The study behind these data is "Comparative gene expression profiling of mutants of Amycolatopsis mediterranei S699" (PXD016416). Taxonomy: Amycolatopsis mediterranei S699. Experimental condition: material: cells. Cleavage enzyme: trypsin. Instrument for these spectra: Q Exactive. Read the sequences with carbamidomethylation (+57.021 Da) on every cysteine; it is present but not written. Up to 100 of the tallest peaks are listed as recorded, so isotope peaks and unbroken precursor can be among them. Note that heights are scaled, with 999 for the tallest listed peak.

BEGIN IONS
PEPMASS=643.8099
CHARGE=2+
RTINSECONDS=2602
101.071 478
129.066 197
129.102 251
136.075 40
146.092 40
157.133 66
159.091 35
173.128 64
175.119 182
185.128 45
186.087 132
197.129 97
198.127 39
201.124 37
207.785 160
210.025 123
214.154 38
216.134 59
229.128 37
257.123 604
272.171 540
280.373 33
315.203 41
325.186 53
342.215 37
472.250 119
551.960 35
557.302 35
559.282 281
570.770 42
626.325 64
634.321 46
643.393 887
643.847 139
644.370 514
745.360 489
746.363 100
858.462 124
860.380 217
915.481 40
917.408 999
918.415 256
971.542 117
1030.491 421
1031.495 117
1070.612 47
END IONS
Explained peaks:
m/z 101.071: a2
m/z 129.066: b2
m/z 159.091: imm(W)
m/z 175.119: y1
m/z 186.087: int. GQ
m/z 229.128: a3
m/z 257.123: b3
m/z 272.171: y2
m/z 472.250: y4
m/z 559.282: y5
m/z 570.770: y10-H2O^2
m/z 745.360: y6
m/z 746.363: y6 isotope
m/z 860.380: y7
m/z 917.408: y8
m/z 918.415: y8 isotope
m/z 1030.491: y9
m/z 1031.495: y9 isotope
Leading candidate: AGQLGDWSAEPR (firm, 99%)
Modifications: none
Monoisotopic mass: 1285.6051 Da
Mass error: +0.1 ppm
Cleavages seen: 9 of 11
Taxon: Amycolatopsis mediterranei
Residues whose order the peaks leave open: A1-G2, A9-E10